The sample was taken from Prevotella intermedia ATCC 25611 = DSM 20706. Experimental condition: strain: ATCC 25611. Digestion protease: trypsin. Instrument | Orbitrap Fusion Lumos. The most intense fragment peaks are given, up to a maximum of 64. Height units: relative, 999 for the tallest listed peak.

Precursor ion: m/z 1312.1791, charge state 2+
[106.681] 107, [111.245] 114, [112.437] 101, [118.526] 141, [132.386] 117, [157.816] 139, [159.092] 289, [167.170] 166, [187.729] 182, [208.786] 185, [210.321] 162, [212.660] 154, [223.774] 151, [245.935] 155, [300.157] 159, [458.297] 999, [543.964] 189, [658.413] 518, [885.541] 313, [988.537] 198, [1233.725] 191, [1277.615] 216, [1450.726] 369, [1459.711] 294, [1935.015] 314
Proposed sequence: TGVSWSAPFSNQEFSLNISLPTIK [60%]
Peak assignments: y4 458.297, y6 658.413, y17 1935.015, y8 885.541, immonium W 159.092